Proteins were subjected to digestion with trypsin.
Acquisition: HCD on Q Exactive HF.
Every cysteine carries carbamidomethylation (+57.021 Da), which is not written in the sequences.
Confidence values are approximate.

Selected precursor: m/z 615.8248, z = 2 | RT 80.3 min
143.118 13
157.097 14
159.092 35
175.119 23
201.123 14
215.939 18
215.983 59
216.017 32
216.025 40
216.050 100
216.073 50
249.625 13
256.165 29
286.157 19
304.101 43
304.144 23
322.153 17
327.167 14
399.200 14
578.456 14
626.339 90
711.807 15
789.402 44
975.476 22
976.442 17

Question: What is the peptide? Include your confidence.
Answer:
1. GVVWYPPWAR (high)

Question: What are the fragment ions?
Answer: 157.097 b2, 159.092 immonium W, 175.119 y1, 256.165 b3, 626.339 y5, 789.402 y6, 975.476 y7

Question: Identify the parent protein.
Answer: Armadillo repeat-containing X-linked protein 3 (ARMCX3, E1BE36), residues 72 to 81.

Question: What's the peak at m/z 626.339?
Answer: Identity of m/z 626.339: y5 - the last 5 residues (PPWAR), charge 1+.

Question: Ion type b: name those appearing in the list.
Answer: b2 and b3.